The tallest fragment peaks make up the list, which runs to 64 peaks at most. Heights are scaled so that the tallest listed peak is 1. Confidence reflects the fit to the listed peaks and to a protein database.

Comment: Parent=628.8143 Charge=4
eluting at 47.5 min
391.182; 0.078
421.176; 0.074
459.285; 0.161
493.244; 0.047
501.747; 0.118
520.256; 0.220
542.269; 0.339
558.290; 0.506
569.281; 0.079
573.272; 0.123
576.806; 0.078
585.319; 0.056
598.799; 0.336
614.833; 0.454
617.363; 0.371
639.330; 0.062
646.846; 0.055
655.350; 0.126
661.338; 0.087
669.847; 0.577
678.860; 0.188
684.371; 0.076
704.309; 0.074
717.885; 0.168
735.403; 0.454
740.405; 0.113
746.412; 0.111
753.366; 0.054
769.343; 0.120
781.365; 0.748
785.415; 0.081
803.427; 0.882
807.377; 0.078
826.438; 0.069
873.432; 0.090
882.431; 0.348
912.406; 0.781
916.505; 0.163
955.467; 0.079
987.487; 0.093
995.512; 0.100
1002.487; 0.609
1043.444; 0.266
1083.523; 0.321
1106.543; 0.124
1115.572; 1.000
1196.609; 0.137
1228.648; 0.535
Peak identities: {"391.182": "b7²⁺", "501.747": "y9²⁺", "520.256": "b5", "558.290": "y10²⁺", "573.272": "internal PDVFN", "614.833": "y11²⁺", "678.860": "y12²⁺", "684.371": "y6-NH3", "704.309": "internal PDVFNM", "735.403": "y13²⁺", "740.405": "y7-H2O", "753.366": "a7", "781.365": "b7", "912.406": "b8", "1002.487": "y9", "1043.444": "b9", "1115.572": "y10", "1228.648": "y11"}
Call: AHPDVFNMMLQILEDGRLTD[-18.0106]SK
Match probability: 15%
Other candidates: AHPDVFNMMLQILED[-18.0106]GRLTDSK, 10%; AHPDVFNMMLQILEDGRLT[-18.0106]DSK, 5%
Same sequence; the site is what is uncertain.

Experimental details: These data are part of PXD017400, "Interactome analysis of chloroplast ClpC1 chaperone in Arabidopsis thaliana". The origin of the sample is Arabidopsis thaliana. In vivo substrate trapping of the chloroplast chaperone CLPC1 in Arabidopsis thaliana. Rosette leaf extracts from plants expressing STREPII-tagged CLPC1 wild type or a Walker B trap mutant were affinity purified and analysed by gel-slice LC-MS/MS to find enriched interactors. Conditions of this sample: material: rosette leaf, StrepTactin affinity eluate. The protein sample was treated with trypsin for digestion. Instrument of acquisition: Q Exactive.